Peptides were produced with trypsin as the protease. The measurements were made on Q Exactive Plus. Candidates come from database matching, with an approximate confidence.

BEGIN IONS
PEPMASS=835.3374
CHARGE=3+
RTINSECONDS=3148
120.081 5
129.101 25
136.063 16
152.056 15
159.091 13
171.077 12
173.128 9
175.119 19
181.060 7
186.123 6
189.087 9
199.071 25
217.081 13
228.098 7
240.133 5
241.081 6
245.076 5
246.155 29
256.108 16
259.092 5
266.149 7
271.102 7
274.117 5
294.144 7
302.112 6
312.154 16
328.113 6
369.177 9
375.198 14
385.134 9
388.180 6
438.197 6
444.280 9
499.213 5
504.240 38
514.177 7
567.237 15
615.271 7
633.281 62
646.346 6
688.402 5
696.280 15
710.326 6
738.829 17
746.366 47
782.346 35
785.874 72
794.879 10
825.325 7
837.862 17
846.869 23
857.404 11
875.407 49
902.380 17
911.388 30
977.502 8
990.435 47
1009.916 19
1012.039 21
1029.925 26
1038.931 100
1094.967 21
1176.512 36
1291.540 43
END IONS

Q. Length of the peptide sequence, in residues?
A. A total of 21 residues.

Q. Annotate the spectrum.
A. y1 (175.119), y2 (246.155), y3 (375.198), y4 (504.240), y5 (633.281), y6 (746.366), y7 (875.407), y8 (990.435), y9 (1176.512), y10 (1291.540), y11 2+ (710.326), y12 2+ (738.829), y13 2+ (782.346), y14 2+ (846.869), y15 2+ (911.388), b2 (217.081), y5-H2O (615.271), y7-H2O (857.404), y14-H2O 2+ (837.862), y15-H2O 2+ (902.380), y18-H3PO4 2+ (1038.931), b2-H2O (199.071), b3-H2O (312.154), b4-H2O (369.177), a2 (189.087), int GK (186.123), int EE-H2O (241.081), int DE (245.076), int EE (259.092), int DW-CO (274.117), int DW (302.112), int SGKD (388.180), immonium W (159.091)

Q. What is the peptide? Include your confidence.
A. ESLGS(ph)EEESGKDWDELEEEAR 98%

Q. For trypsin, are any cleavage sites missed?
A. 1, C-terminal to K11.

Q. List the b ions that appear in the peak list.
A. b2.